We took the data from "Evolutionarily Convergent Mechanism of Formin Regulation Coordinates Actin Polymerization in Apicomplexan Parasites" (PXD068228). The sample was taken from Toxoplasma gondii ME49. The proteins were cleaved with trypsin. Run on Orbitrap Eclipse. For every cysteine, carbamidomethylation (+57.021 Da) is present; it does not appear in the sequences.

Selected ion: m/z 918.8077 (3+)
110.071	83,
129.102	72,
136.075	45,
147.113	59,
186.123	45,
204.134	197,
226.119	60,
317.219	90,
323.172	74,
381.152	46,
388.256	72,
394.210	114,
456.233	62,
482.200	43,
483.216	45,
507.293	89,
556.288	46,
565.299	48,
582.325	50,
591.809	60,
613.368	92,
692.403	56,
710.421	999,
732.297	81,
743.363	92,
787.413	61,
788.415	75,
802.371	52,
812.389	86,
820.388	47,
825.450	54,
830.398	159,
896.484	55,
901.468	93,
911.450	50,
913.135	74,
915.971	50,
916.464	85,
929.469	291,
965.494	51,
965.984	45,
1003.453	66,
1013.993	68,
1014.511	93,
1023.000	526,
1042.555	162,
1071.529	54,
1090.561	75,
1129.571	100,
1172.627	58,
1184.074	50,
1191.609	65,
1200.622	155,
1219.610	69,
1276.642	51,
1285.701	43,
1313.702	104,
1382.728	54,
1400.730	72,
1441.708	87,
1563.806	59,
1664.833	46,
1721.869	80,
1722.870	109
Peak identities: y1 +K at 147.113; y2 +G at 204.134; y3 +L at 317.219; y4 +A at 388.256; y6 +PQ at 613.368; y7 +P at 710.421; y8 +D at 825.450; y9 +A at 896.484; y11 +GH at 1090.561; y12 +T at 1191.609; y14 +SY at 1441.708; b7 at 743.363; b8 +S at 830.398; b9 +V at 929.469; b10 +I at 1042.555; b11 +S at 1129.571; b11++ at 565.299; b12 +A at 1200.622; b13 +L at 1313.702; b14 +S at 1400.730; b15 +Y at 1563.806; b16 +T at 1664.833; b17 +G at 1721.869; b19++ +HA at 965.494; b20++ +D at 1023.000; b21++ +P at 1071.529; b23++ +PQ at 1184.074; b24++ +A at 1219.610; y1-H2O at 129.102; y2-H2O at 186.123; b8-H2O at 812.389; b9-H2O at 911.450; b9-H2O++ at 456.233; b11-H2O++ at 556.288; b12-H2O++ at 591.809; b14-H2O at 1382.728; b20-H2O++ at 1013.993; a9 at 901.468; a12 at 1172.627; precursor-NH3+++ at 913.135; internal PQ at 226.119; internal PPQ at 323.172; internal GHAD at 381.152; internal PPQA at 394.210; internal PPQAL at 507.293; Imm-H at 110.071; Imm-Y at 136.075; b17 isotope at 1722.870
Proposed sequence: GRLESAESVISALSYTGHADPPQALGK
Certainty: very strong
Formula: C119H192N34O41 | Precursor mass error: +1.0 ppm | Matched intensity: 85% | Cleavages seen: 19 of 26 | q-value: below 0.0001